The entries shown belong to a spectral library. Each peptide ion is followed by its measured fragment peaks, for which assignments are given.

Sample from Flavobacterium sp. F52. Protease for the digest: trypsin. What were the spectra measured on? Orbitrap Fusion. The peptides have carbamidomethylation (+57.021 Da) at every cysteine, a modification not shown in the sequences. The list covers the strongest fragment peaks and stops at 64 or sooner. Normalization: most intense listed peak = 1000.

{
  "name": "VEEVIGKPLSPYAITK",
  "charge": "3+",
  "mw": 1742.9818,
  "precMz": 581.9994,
  "peak_list": [[215.141,89],[243.134,114],[245.077,64],[248.161,65,"y2"],[298.175,73,"y5++"],[299.206,86,"internal-IGK"],[328.185,90],[344.145,202],[346.702,64,"y6++"],[358.160,394,"b3"],[361.243,46,"y3"],[385.208,81],[396.259,43,"internal-IGKP"],[398.273,36,"internal-VIGK"],[419.190,42,"internal-SPYA"],[429.232,134,"a4"],[432.280,53,"y4"],[445.247,55],[457.228,214,"b4"],[469.288,27],[483.292,48],[486.278,31,"y9-H2O++"],[495.285,196,"y9++"],[509.239,71],[513.300,32],[514.256,35],[514.304,39],[532.276,66],[542.314,34,"a5"],[559.332,113,"y10++"],[566.321,35,"b11-H2O++"],[570.311,37,"b5"],[571.314,56],[576.670,41],[587.840,296,"y11++"],[595.343,52,"y5"],[596.374,75],[610.354,26],[629.326,56,"internal-PLSPYA"],[644.383,423,"y12++"],[692.393,402,"y6"],[693.917,175,"y13++"],[694.419,206,"y13++ 13C"],[695.439,29],[742.409,56],[742.920,43],[743.415,100],[744.915,26],[751.430,1000],[774.379,27],[779.427,310,"y7"],[806.948,93],[807.446,155],[810.467,46],[814.441,47,"y15-NH3++"],[815.952,775],[821.442,26],[843.454,39],[892.510,79,"y8"],[920.429,35],[927.526,40],[971.553,41,"y9-H2O"],[989.562,974,"y9"],[1174.681,86,"y11"]]
}
Reliability: 99%

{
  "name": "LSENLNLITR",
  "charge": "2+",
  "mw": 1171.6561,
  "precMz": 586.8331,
  "peak_list": [[276.167,116,"y2"],[302.167,53,"a3"],[312.154,98,"b3-H2O"],[331.125,75,"internal-SEN"],[374.242,57],[389.251,272,"y3"],[427.178,59,"b4-NH3"],[437.195,58],[437.203,47],[444.205,168,"b4"],[452.225,115],[469.255,49],[471.214,53],[502.333,425,"y4"],[512.772,71],[521.285,64,"y9-H2O++"],[521.785,67,"y9-NH3++"],[522.277,67],[529.276,73],[529.288,83],[530.290,118,"y9++"],[551.290,130],[556.322,89],[557.299,182,"b5"],[558.275,52],[558.292,68],[559.305,66],[566.333,54],[569.292,54],[569.315,55],[570.317,60],[577.300,55],[577.834,99,"prec-H2O++"],[578.258,85],[578.266,74],[578.292,105],[578.320,114,"prec-NH3++"],[579.285,84],[615.314,55],[616.376,1000,"y5"],[624.407,109],[626.308,59],[627.359,62],[668.338,58],[670.367,123],[673.348,59],[711.054,49],[729.459,560,"y6"],[767.394,73,"b7-NH3"],[790.362,49],[799.400,88],[826.473,65,"y7-NH3"],[832.477,45],[834.392,54],[843.500,741,"y7"],[854.472,51],[912.484,148],[954.536,46,"y8-H2O"],[955.521,85,"y8-NH3"],[972.544,422,"y8"],[1041.563,47,"y9-H2O"],[1042.557,50,"y9-NH3"],[1059.575,406,"y9"],[1070.554,60]]
}
Reliability: 99%

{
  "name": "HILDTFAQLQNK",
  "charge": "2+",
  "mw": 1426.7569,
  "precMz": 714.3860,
  "peak_list": [[223.158,772,"a2"],[234.125,101],[251.151,516,"b2"],[256.132,120],[261.155,319,"y2"],[346.225,286,"b3-H2O"],[364.240,269,"b3"],[370.204,95],[371.203,186,"y3-H2O"],[389.216,191,"y3"],[390.214,105],[408.229,99],[463.739,104,"b8++"],[478.248,100],[479.260,330,"b4"],[483.256,143],[502.299,207,"y4"],[528.260,123],[547.342,116],[580.308,342,"b5"],[596.339,196],[598.308,164],[607.839,134],[613.345,99],[614.354,106],[630.357,291,"y5"],[663.293,97],[666.293,99],[671.364,180],[676.328,214],[682.363,112],[685.325,228],[691.864,116],[692.901,103],[698.377,356],[701.392,291,"y6"],[705.379,284,"prec-H2O++"],[705.878,297,"prec-NH3++"],[706.373,1000],[710.406,208],[718.371,375],[720.387,101],[727.379,472,"b6"],[770.421,134,"a7"],[771.399,104],[781.443,157],[789.424,152],[797.496,101],[798.417,290,"b7"],[815.440,157],[831.456,275],[848.464,220,"y7"],[926.469,288,"b8"],[927.474,292,"b8 13C"],[928.518,121],[949.502,179,"y8"],[1039.558,312,"b9"],[1041.561,130],[1042.557,221],[1059.589,109],[1064.534,459,"y9"],[1129.598,167],[1130.586,109],[1177.619,936,"y10"]]
}
Reliability: 99%

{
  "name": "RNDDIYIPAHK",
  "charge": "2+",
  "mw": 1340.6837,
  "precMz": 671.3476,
  "peak_list": [[223.159,85],[223.171,39],[251.151,249],[251.167,29],[266.161,34,"y2-H2O"],[284.171,130,"y2"],[306.159,29],[346.228,78],[358.166,26],[364.235,122],[386.178,66,"b3"],[407.193,32],[419.708,30],[420.201,30],[434.251,30,"y4-H2O"],[452.261,191,"y4"],[473.212,26,"a4"],[493.273,56],[501.204,78,"b4"],[507.233,123],[521.277,31],[540.785,27],[552.753,27],[557.789,27],[572.319,37],[584.299,82],[584.797,93],[586.284,32],[587.237,37],[590.842,28],[595.273,38],[598.295,95,"b10++"],[607.305,124],[607.798,56],[615.287,28],[636.276,188],[650.307,34],[653.288,34],[653.812,26],[654.321,52],[654.358,26],[654.787,28],[662.342,139,"prec-H2O++"],[662.838,280,"prec-NH3++"],[663.306,32],[663.805,377],[664.319,113],[709.344,44],[751.300,88],[777.352,154,"b6"],[810.402,36],[838.388,34],[841.486,29,"y7"],[846.418,33],[852.349,273],[862.445,92,"a7"],[890.435,252,"b7"],[892.429,29],[963.380,45],[981.393,373],[1030.515,28],[1058.526,109,"b9"],[1094.477,1000],[1207.561,145]]
}
Reliability: 99%